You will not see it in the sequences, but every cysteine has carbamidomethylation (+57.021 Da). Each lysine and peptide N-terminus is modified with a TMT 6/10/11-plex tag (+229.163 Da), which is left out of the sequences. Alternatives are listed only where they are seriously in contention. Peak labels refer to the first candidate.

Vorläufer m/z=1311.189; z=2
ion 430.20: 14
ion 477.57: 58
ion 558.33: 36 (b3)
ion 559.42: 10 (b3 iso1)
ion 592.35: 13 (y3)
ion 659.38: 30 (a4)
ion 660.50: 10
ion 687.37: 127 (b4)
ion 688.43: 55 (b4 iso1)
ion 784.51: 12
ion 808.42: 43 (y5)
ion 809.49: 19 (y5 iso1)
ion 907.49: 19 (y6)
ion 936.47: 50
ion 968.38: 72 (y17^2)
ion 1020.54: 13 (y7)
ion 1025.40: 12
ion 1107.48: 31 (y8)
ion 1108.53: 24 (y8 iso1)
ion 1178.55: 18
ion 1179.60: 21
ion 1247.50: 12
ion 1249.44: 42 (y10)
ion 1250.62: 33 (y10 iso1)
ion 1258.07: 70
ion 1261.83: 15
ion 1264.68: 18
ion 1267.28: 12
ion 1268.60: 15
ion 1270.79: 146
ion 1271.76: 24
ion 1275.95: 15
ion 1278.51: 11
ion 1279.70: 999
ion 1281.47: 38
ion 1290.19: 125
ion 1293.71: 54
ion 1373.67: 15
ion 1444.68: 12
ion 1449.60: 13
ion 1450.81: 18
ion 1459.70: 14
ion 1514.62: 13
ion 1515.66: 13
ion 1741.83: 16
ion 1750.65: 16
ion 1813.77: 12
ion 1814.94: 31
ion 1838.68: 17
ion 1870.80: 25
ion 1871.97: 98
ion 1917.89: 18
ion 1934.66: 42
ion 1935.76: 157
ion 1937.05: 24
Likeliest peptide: TVQEPPGSM(ox)SIAASLVSEDTK
Confidence: 99%
Runners-up: none close
Mods: oxidation on M9
Molecular formula: C106[13C]8H191N25[15N]2O40S
Matched intensity: 20%
Protein's organism: Mus musculus
Order not fixed by the main ion series: T1-Q3, P5-I11, S17-E18, D19-K21

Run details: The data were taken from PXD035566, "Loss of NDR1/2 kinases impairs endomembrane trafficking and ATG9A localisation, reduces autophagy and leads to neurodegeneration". Species of origin: Mus musculus. Sample details: strain: C57BL/6J background; material: hippocampus; time: postnatal day 20; extract: total proteome (phospho-enrichment flow-through), high-pH reversed-phase fraction; tmt mix: 5 control and 5 Ndr1/2 double knockout hippocampi; fraction: high-pH fraction 4. The protein sample was treated with trypsin for digestion. Mass spectrometer: Orbitrap Eclipse. Fragmentation method: CID. Fragments were measured at unit resolution, so match them within 0.5 m/z.